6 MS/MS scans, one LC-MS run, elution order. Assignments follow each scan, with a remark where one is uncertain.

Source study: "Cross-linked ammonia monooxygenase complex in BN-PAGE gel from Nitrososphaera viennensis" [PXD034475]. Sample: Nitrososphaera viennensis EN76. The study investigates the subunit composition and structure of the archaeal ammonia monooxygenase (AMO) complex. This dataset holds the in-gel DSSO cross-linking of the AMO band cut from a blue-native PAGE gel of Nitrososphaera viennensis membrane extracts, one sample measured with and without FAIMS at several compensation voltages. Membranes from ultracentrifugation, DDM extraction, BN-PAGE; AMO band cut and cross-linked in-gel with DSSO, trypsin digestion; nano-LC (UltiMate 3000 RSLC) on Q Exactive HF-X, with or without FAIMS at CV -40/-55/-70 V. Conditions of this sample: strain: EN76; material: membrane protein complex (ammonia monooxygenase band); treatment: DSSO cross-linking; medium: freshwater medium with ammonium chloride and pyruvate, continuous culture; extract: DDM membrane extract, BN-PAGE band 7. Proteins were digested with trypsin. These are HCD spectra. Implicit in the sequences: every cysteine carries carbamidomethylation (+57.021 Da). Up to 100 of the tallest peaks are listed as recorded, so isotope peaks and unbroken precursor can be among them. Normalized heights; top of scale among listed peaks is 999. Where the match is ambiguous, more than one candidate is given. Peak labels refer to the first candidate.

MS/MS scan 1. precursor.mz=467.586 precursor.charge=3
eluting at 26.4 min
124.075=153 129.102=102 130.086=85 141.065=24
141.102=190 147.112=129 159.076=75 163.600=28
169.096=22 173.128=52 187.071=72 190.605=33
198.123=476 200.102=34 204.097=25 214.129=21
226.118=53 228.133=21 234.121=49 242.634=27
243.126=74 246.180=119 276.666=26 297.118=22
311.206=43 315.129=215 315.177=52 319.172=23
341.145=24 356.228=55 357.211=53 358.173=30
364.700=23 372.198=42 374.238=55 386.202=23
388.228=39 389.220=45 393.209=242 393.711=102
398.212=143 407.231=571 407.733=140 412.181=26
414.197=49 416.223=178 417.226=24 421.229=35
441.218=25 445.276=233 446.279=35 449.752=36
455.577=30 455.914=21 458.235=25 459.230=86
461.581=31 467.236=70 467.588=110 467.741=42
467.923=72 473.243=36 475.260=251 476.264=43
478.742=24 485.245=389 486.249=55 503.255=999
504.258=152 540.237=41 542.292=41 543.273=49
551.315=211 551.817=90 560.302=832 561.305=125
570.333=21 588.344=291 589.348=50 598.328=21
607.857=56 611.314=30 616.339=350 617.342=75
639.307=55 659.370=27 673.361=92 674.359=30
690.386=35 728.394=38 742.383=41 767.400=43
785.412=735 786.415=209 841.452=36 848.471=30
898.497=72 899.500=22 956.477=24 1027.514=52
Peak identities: 129.102 y1-H2O, 130.086 y1-NH3, 141.065 int GT-H2O, 147.112 y1, 159.076 int GT, 200.102 b4-NH3++, 214.129 b2, 228.133 int QV, 243.126 b5-H2O++, 246.180 y2, 297.118 int N[Ammonia-loss]AQ, 315.177 b3, 341.145 int GSVN[Ammonia-loss], 356.228 y3-H2O, 357.211 y3-NH3, 364.700 y7++, 374.238 y3, 388.228 a4, 393.209 y8++, 393.711 y8++ iso1, 398.212 b4-H2O, 416.223 b4, 417.226 b4 iso1, 421.229 b9-H2O++, 445.276 y4, 446.279 y4 iso1, 449.752 y9++, 461.581 precursor-H2O+++, 467.588 precursor+++, 467.923 precursor+++ iso1, 475.260 a5, 476.264 a5 iso1, 478.742 b10++, 485.245 b5-H2O, 486.249 b5-H2O iso1, 503.255 b5, 504.258 b5 iso1, 542.292 y5, 588.344 a6, 589.348 a6 iso1, 598.328 b6-H2O, 616.339 b6, 617.342 b6 iso1, 673.361 b7, 674.359 b7 iso1, 728.394 y7, 742.383 b8-H2O, 767.400 y8-H2O, 785.412 y8, 786.415 y8 iso1, 841.452 b9-H2O, 898.497 y9, 899.500 y9 iso1, 956.477 b10, 1027.514 b11
Hits:
#1 RGTTSLGSVN[Ammonia-loss]AQVK (prob. 0.75)
Observed mass: 1399.736 Da

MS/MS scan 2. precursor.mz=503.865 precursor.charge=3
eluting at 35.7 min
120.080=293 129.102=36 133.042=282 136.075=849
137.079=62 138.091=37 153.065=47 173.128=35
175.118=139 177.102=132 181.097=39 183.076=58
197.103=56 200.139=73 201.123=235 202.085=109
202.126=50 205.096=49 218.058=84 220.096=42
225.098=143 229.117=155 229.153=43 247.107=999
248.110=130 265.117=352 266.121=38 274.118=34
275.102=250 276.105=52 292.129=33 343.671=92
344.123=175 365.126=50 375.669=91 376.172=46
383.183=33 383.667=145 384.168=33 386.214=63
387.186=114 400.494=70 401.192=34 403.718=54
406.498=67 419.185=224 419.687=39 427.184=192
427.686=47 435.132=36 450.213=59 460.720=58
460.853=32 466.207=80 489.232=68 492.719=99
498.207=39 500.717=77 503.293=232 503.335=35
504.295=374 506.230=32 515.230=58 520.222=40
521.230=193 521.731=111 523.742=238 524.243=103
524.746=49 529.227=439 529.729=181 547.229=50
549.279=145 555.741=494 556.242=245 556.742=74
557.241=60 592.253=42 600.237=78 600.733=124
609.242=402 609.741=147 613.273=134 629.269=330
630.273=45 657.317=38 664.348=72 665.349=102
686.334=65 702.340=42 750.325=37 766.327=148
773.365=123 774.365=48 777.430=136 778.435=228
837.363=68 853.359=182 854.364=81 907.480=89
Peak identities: 120.080 Imm-F, 133.042 Imm-C(cam), 136.075 Imm-Y, 137.079 Imm-Y iso1, 175.118 y1, 265.117 a2, 266.121 a2 iso1, 274.118 int GFS-H2O, 275.102 b2-H2O, 276.105 b2-H2O iso1, 292.129 int GFS, 365.126 int CGF, 383.667 y5++, 384.168 y5++ iso1, 406.498 y9+++, 427.184 y6++, 427.686 y6++ iso1, 435.132 b3-H2O, 460.853 y10+++, 466.207 y3, 500.717 y7++, 520.222 y8-H2O++, 529.227 y8++, 529.729 y8++ iso1, 600.237 y9-H2O++, 600.733 y9-NH3++, 609.242 y9++, 609.741 y9++ iso1, 629.269 y4, 630.273 y4 iso1, 766.327 y5, 853.359 y6, 854.364 y6 iso1
Hits:
#1 EYCGFSHYQM[Dioxidation]R (prob. 0.90)
Protein match: Putative heme-copper oxidase subunit II (coxB, A0A060HPG5) | Organism: Nitrososphaera viennensis | Observed mass: 1508.573 Da

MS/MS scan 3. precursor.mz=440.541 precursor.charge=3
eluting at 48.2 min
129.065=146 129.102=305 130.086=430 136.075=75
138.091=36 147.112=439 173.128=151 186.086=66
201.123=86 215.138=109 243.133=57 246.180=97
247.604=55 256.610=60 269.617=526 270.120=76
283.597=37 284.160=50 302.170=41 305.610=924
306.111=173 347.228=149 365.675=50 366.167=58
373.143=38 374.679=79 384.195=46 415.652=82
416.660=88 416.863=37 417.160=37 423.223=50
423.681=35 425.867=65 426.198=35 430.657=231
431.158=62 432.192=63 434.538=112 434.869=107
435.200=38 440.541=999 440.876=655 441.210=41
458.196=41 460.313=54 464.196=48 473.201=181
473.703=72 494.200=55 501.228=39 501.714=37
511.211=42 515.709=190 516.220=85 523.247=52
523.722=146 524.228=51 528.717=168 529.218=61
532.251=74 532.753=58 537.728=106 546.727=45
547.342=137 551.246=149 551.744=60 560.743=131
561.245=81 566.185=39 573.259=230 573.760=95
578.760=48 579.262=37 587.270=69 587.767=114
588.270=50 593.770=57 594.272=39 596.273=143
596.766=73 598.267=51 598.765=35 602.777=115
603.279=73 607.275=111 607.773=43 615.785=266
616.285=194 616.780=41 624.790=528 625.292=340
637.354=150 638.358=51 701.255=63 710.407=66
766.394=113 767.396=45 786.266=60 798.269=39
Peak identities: 129.065 b2, 129.102 y1-H2O, 130.086 y1-NH3, 136.075 Imm-Y, 147.112 y1, 246.180 y2, 284.160 int SIT-H2O, 302.170 int SIT, 347.228 y3, 416.863 y11+++, 423.681 y7-NH3++, 432.192 y7++, 434.538 precursor-H2O+++, 434.869 precursor-H2O+++ iso1, 435.200 precursor-H2O+++ iso2, 440.541 precursor+++, 440.876 precursor+++ iso1, 441.210 precursor+++ iso2, 460.313 y4, 523.247 y9-H2O++, 532.251 y9++, 532.753 y9++ iso1, 547.342 y5, 587.270 y10-H2O++, 587.767 y10-NH3++, 588.270 y10-NH3++ iso1, 615.785 y11-H2O++, 616.285 y11-H2O++ iso1, 624.790 y11++, 625.292 y11++ iso1, 710.407 y6
Hits:
#1 AGQTVDYSITVK with a calcium ion in place of two protons (+37.947 Da); the site is not settled (prob. 0.90)
Protein match: Ammonia monooxygenase subunit B (amoB, A0A060HVN7) | Organism: Nitrososphaera viennensis | Observed mass: 1318.601 Da

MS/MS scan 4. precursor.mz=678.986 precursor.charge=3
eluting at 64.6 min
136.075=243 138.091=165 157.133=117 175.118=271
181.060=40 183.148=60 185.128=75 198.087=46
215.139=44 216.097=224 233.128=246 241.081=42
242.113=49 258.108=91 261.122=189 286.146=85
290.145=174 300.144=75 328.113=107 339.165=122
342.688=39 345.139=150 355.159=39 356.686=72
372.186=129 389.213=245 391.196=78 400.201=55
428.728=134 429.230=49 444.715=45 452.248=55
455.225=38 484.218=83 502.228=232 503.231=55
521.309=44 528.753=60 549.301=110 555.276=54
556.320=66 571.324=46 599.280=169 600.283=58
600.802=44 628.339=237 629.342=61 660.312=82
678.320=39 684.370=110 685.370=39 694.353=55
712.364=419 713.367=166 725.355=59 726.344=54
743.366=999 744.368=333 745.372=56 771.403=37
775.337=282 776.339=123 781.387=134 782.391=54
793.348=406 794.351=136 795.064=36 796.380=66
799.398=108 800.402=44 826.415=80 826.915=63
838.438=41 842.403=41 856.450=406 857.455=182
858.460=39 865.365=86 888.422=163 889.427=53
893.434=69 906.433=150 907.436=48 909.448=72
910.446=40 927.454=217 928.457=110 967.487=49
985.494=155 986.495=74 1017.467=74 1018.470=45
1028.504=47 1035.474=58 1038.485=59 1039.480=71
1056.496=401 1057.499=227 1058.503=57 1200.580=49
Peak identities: none made
Hits: unidentified
Observed mass: 2033.936 Da

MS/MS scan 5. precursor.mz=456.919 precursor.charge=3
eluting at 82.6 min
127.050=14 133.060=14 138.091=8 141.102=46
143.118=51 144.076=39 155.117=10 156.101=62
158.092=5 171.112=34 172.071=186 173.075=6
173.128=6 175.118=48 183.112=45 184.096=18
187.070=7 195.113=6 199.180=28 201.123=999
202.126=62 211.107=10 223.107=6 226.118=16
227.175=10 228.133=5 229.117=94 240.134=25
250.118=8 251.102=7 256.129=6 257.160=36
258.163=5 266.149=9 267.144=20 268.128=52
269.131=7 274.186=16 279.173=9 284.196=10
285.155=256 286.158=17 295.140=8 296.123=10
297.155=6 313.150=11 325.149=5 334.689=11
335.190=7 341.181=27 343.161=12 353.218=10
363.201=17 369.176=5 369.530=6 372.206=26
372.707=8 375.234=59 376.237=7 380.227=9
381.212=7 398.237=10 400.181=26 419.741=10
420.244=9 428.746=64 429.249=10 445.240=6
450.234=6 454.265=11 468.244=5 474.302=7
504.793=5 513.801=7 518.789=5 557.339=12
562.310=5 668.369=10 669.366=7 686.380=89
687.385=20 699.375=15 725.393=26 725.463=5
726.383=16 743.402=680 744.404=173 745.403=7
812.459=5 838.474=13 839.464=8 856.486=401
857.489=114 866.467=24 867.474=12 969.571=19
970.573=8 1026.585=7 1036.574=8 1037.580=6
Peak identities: 143.118 int GL-CO, 144.076 int NG-CO, 155.117 int T[Dehydrated]V-CO, 158.092 y1-NH3, 171.112 int GL, 172.071 int NG, 173.075 int NG iso1, 175.118 y1, 183.112 int T[Dehydrated]V, 187.070 int GE, 199.180 int LL-CO, 201.123 a2, 202.126 a2 iso1, 211.107 b2-H2O, 227.175 int LL, 228.133 int IN, 229.117 b2, 257.160 y2-NH3, 258.163 y2-NH3 iso1, 274.186 y2, 279.173 y5++, 284.196 int GLL, 285.155 int ING, 286.158 int ING iso1, 325.149 b3-H2O, 334.689 y6-H2O++, 335.190 y6-H2O++ iso1, 343.161 b3, 363.201 y7-H2O++, 369.176 int GET[Dehydrated]V, 372.206 y7++, 372.707 y7++ iso1, 375.234 y3, 376.237 y3 iso1, 398.237 int INGL, 400.181 b4, 419.741 y8-H2O++, 420.244 y8-H2O++ iso1, 428.746 y8++, 429.249 y8++ iso1, 474.302 y4, 504.793 y10-H2O++, 513.801 y10++, 557.339 y5, 562.310 y11-NH3++, 668.369 y6-H2O, 669.366 y6-H2O iso1, 686.380 y6, 687.385 y6 iso1, 725.393 y7-H2O, 726.383 y7-NH3, 743.402 y7, 744.404 y7 iso1, 745.403 y7 iso2, 838.474 y8-H2O, 839.464 y8-NH3, 856.486 y8, 857.489 y8 iso1, 969.571 y9, 970.573 y9 iso1, 1026.585 y10
Hits:
#1 DINGLLGET[Dehydrated]VTVR (prob. 0.75)
#2 DINGLLGE[Dehydrated]TVTVR (prob. 0.10)
The peaks do not settle the modification site.
Protein match: Uncharacterized protein (NVIE_014250, A0A060HK41) | Organism: Nitrososphaera viennensis | Observed mass: 1367.735 Da

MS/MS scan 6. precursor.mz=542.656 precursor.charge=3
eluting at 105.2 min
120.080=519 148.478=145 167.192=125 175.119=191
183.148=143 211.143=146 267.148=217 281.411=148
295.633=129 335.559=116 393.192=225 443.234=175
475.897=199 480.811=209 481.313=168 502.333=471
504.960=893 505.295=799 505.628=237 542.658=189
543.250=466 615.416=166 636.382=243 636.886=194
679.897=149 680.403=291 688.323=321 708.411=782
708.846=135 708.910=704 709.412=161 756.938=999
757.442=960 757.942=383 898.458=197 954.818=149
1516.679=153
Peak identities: 175.119 y1, 183.148 a2, 211.143 b2, 502.333 y4, 504.960 y14+++, 505.295 y14+++ iso1, 505.628 y14+++ iso2, 542.658 precursor+++, 615.416 y5, 636.382 y11++, 636.886 y11++ iso1, 679.897 y12++, 688.323 b7, 708.411 y13++, 708.910 y13++ iso1, 709.412 y13++ iso2, 756.938 y14++, 757.442 y14++ iso1, 757.942 y14++ iso2, 898.458 b9
Hits:
#1 IPGSPVDIPLITLIR plus a sodium ion in place of a proton (+21.982 Da), site not determined (prob. 0.90)
Protein match: DNA-directed RNA polymerase subunit beta (rpoB, A0A060HG39) | Organism: Nitrososphaera viennensis | Observed mass: 1624.946 Da